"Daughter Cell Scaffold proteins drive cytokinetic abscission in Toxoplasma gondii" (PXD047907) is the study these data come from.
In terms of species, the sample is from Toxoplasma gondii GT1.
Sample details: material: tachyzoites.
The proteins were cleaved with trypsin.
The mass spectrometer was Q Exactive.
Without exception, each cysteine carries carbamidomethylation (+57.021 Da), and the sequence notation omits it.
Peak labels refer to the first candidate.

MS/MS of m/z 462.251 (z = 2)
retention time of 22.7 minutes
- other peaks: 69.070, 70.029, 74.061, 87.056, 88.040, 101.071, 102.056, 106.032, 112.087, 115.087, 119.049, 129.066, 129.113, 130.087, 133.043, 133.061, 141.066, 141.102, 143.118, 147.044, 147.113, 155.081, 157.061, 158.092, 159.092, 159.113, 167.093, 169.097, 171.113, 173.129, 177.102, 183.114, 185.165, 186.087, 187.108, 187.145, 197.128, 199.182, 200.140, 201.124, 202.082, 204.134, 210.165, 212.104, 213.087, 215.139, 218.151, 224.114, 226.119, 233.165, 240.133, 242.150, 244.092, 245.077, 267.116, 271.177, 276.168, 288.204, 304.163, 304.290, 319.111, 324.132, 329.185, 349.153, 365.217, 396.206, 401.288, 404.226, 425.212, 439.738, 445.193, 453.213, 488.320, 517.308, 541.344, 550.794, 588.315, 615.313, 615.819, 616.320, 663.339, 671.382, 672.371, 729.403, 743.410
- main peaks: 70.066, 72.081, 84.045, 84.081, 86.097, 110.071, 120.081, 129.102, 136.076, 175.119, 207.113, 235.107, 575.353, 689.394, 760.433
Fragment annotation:
- immonium L/I, 86.097
- immonium N, 87.056
- immonium R-NH3, 112.087
- immonium R, 129.113
- immonium Y, 136.076
- y1-NH3, 158.092
- SI-CO internal, 173.129
- y1, 175.119
- SI-H2O internal, 183.114
- AN internal, 186.087
- SI internal, 201.124
- NS internal, 202.082
- a2, 207.113
- b2, 235.107
- y2-NH3, 271.177
- y2, 288.204
- b3, 349.153
- y3, 401.288
- y4, 488.320
- y5, 575.353
- y6-H2O, 671.382
- y6-NH3, 672.371
- y6, 689.394
- y7-NH3, 743.410
- y7, 760.433
Rank 1: YANSSILR
Conf.: very strong
Runners-up: none close
Molecular formula: C40H66N12O13; Theoretical neutral mass: 922.4872 Da; Explained intensity: 48%; Bonds covered: 7 of 7; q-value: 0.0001; Protein match: Proteasome subunit beta (TGGT1_254900, A0A125YJ26); Position in protein: 20-27; Species: Toxoplasma gondii